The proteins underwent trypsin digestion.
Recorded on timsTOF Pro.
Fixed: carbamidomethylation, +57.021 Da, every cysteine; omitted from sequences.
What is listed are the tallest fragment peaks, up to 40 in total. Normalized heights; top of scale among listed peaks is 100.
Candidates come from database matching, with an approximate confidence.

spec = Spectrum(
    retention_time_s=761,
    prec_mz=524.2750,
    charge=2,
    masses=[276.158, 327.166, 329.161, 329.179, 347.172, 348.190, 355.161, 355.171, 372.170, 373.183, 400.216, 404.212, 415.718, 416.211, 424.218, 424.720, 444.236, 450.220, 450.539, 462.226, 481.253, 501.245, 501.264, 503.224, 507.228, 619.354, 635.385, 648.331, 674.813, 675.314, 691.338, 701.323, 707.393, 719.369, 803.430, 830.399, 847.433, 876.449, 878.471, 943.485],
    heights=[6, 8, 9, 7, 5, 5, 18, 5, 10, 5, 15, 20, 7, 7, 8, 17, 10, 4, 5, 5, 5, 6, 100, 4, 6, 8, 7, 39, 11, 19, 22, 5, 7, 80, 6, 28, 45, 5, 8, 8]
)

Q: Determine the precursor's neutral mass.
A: By the relation M = (m/z − 1.00728) × 2, M is 1046.535 Da.

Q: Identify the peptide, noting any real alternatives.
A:
1. SLQAFPGAEK (0.99)

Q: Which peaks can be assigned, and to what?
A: y(2) 276.158, b(3) 329.179, QAF internal 347.172, PGAE internal 355.161, AFPG internal 373.183, b(4) 400.216, y(4) 404.212, y(8)^2+ 424.218, y(5) 501.264, y(6) 648.331, y(7) 719.369, y(8)-NH3 830.399, y(8) 847.433, y(9)-NH3 943.485